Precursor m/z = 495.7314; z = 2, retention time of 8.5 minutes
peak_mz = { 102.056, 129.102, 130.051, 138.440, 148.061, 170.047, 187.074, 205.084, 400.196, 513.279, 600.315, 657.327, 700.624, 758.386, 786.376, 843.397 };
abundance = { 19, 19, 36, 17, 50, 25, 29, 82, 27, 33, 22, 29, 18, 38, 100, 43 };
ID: NRETGVEGE (firm)
Elemental formula: C38H63N13O18; Error: +6.9 ppm; Explained intensity: 77%; Backbone bonds with an ion: 4 of 8; Protein match: O-antigen ligase-related domain-containing protein (GFC01_03800, A0A6N7IN59); Observed mass: 989.448 Da; Order not fixed by the main ion series: N1-E3, T4-V6
Labelled peaks: b7 = 786.376, y2 = 205.084, y1 = 148.061, b8 = 843.397, a7 = 758.386, y1-H2O = 130.051, b6 = 657.327, y2-H2O = 187.074, b3 = 400.196, imm(E) = 102.056

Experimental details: The sample was sourced from Desulfofundulus sp. TPOSR. Cell pellets sonicated in Tris-HCl, reduced (DTT), denatured (urea), alkylated (acrylamide), protein aggregation capture on magnetic beads, trypsin digestion, C8 cleanup; nanoLC C18 50 min gradient, Orbitrap Exploris 480 MS/MS, label-free quantification. Conditions of this sample: strain: TPOSR (DSM 110707); genome: GCF_011393055.1; material: cells; treatment: lactate (20 mM) as electron donor; time: mid-exponential phase. Protein cleavage by trypsin. Acquisition: HCD on Orbitrap Exploris 480.